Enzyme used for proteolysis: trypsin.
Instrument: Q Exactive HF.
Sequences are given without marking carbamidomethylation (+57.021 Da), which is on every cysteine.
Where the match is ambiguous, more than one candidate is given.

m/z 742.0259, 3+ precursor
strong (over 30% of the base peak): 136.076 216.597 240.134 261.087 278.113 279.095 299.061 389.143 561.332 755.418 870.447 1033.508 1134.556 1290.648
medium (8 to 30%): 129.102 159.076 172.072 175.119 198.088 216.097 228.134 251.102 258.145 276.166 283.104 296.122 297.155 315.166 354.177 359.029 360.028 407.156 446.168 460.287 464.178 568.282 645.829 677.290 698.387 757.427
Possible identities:
  [+27.9949]-YSQGNVSAVGVTYDGHTALTR (prob. 90%)
Modified residues: formylation on the N-terminus
Calculated mass: 2223.0556 Da
Mass error: +0.1 ppm
Observed mass: 2223.056 Da
Interpreted peaks: 136.076 [imm. Y] | 159.076 [internal SA] | 172.072 [internal GN] | 175.119 [y1] | 198.088 [internal SQ-H2O] | 216.097 [internal SQ] | 228.134 [internal AVG] | 240.134 [internal VSA-H2O] | 251.102 [a2] | 258.145 [internal VSA] | 261.087 [b2-H2O] | 276.166 [y2] | 279.095 [b2] | 315.166 [internal SAVG] | 389.143 [b3-H2O] | 407.156 [b3] | 446.168 [b4-H2O] | 460.287 [y4] | 464.178 [b4] | 561.332 [y5] | 645.829 [y12++] | 677.290 [b6] | 698.387 [y6] | 755.418 [y7] | 870.447 [y8] | 1033.508 [y9] | 1134.556 [y10] | 1290.648 [y12]